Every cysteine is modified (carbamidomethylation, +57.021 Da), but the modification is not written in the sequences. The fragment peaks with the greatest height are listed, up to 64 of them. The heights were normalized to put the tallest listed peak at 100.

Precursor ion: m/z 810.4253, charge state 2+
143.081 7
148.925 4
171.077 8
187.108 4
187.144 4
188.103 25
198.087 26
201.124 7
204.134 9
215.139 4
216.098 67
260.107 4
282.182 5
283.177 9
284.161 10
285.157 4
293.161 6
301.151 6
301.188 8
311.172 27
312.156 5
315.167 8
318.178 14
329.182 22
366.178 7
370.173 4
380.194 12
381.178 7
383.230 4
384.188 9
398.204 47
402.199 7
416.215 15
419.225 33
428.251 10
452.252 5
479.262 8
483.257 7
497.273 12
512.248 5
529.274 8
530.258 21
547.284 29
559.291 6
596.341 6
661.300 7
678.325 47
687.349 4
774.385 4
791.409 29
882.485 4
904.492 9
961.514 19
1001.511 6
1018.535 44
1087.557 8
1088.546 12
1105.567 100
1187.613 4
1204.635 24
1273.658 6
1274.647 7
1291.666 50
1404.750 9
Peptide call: NTLSVSGGLLMQTNGK
P(correct): 99%
Molecular formula: C67H118N20O24S; Calculated mass: 1618.8349 Da; Error: +0.7 ppm; Matched intensity: 84%; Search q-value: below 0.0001; Measured neutral mass: 1618.836 Da; Stretches of unproven order: N1-T2, G15-K16
Assignments:
1105.567: y11
216.098: b2
1291.666: y13
678.325: y6
398.204: b4-H2O
1018.535: y10
419.225: y4
547.284: y5
791.409: y7
311.172: b3-H2O
198.087: b2-H2O
188.103: a2
1204.635: y12
329.182: b3
530.258: y5-NH3
961.514: y9
416.215: b4
318.178: y3
1088.546: y11-NH3
497.273: b5-H2O
1404.750: y14
904.492: y8
204.134: y2
529.274: y5-H2O
301.188: a3
1087.557: y11-H2O
315.167: int SGGL
1274.647: y13-NH3
201.124: int LS
402.199: y4-NH3
661.300: y6-NH3
1273.658: y13-H2O
301.151: y3-NH3
1001.511: y10-NH3
312.156: b3-NH3
187.108: y2-NH3
260.107: int MQ
774.385: y7-NH3
1187.613: y12-NH3
187.144: int TL-CO
215.139: int TL

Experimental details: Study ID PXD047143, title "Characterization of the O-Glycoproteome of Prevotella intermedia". Taxonomy: Prevotella intermedia ATCC 25611 = DSM 20706. Recorded for this sample: strain: ATCC 25611. The proteins were cleaved with trypsin. Source instrument: Orbitrap Fusion Lumos.